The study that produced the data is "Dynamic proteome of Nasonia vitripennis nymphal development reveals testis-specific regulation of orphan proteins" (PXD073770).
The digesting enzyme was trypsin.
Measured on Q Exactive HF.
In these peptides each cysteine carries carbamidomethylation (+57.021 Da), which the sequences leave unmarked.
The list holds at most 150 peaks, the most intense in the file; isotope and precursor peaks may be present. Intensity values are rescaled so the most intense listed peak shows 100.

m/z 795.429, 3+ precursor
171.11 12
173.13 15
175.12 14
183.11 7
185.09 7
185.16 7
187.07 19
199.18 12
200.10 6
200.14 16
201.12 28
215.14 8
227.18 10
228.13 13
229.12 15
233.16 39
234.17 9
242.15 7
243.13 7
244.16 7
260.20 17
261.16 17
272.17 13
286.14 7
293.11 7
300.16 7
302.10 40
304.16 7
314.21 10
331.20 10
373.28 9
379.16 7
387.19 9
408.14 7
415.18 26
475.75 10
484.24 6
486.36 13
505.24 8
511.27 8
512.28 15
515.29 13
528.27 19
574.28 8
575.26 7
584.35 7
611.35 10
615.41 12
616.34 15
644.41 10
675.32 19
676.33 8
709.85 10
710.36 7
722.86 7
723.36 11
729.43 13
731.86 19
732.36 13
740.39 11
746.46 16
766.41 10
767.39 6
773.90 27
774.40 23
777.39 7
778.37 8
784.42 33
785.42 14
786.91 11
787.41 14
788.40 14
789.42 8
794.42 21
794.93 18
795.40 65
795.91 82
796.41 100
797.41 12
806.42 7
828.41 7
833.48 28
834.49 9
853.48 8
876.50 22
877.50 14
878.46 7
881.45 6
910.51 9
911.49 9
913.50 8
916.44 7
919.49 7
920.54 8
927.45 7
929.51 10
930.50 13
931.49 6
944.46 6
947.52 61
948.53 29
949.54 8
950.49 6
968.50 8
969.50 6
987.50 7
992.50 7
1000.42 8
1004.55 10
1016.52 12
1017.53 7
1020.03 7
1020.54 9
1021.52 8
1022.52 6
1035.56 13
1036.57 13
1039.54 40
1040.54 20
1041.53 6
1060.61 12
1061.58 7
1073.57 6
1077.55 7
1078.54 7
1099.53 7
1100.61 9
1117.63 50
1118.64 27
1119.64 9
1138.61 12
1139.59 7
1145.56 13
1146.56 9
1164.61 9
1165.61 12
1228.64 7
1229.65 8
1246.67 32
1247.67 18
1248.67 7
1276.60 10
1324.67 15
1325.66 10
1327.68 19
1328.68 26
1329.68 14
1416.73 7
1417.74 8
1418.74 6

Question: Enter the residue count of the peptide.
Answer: 22 residues long.

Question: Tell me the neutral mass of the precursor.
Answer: Taking the proton mass 1.00728 off the m/z and then multiplying by 3 gives 2383.265 Da.

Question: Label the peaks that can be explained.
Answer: 260.20 [y2+]; 373.28 [y3+]; 486.36 [y4+]; 615.41 [y5+]; 833.48 [y7+]; 947.52 [y8+]; 1060.61 [y9+]; 1117.63 [y10+]; 1246.67 [y11+]; 187.07 [b2+]; 302.10 [b3+]; 415.18 [b4+]; 528.27 [b5+]; 784.42 [b7+]; 968.50 [b9+]; 1039.54 [b10+]; 1138.61 [b11+]; 1324.67 [b13+]; 929.51 [y8-H2O+]; 930.50 [y8-NH3+]; 1100.61 [y10-NH3+]; 1229.65 [y11-NH3+]; 766.41 [b7-H2O+]; 767.39 [b7-NH3+]; 950.49 [b9-H2O+]; 475.75 [b9-H2O++]; 1021.52 [b10-H2O+]; 511.27 [b10-H2O++]; 789.42 [prec-H2O+++]; 171.11 [int. AV]; 185.09 [int. PS]; 199.18 [int. LL-CO]; 200.14 [int. IN-CO]; 201.12 [int. DL-CO]; 215.14 [int. EL-CO]; 227.18 [int. LL]; 228.13 [int. IN]; 229.12 [int. DL]; 243.13 [int. EL]; 286.14 [int. VEG]; 300.16 [int. ADL]; 484.24 [int. PSAVE]; 785.42 [b7+ iso1]; 834.49 [y7+ iso1]; 948.53 [y8+ iso1]; 969.50 [b9+ iso1]; 1022.52 [b10-H2O+ iso1]; 1040.54 [b10+ iso1]; 1118.64 [y10+ iso1]; 1119.64 [y10+ iso2]; 1247.67 [y11+ iso1]; 1248.67 [y11+ iso2]

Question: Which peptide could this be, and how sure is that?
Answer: DADLLKQPSAVEGINSMELLLK [near certain, 99%]

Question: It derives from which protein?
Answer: histidine--tRNA ligase (100121501, A0A7M7Q843), residues 397 to 418.

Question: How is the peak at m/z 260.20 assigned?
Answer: m/z 260.20 is due to y2+, that is, the last 2 residues (LK), charge 1+.

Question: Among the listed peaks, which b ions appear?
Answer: b2, b3, b4, b5, b7, b9, b10, b11 and b13.